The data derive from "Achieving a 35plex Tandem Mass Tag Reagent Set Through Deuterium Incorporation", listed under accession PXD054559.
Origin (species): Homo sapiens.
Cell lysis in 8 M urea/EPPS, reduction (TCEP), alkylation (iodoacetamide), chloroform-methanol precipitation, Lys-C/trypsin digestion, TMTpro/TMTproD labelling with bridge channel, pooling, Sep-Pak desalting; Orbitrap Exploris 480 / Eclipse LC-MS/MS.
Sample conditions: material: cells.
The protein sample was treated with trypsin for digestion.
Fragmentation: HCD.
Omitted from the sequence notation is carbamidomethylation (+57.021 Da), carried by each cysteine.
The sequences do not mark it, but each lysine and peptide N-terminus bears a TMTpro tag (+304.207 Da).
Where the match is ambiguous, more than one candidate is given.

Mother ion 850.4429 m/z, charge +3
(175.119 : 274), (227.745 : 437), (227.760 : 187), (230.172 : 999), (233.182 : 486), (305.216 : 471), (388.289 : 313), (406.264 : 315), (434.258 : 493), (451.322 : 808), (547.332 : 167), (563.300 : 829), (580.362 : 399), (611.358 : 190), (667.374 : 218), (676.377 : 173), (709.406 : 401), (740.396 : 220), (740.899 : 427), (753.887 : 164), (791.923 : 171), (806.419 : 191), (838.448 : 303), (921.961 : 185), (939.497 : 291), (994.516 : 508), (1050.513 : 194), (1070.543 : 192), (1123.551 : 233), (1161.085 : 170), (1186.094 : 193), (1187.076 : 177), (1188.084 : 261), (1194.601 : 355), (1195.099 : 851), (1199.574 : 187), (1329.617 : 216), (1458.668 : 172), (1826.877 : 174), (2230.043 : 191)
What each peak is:
y1 +K	451.322
y2 +E	580.362
y3 +E	709.406
y4 +E	838.448
y5 +T	939.497
y6 +M	1070.543
y7 +E	1199.574
b1 +E	434.258
b2 +E	563.300
b5++ +PKE	611.358
b7++ +EE	740.396
a1	406.264
cleaved tag	305.216
Hits:
1. EEPKEEEMTEEEK (0.99)
Molecular formula: C90[13C]21H180N18[15N]6O40S; Calculated monoisotopic mass: 2548.3036 Da; Precursor mass error: +1.3 ppm; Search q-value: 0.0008; Protein: Transcription elongation regulator 1 (TCERG1, O14776); Residues whose order the peaks leave open: P3-E5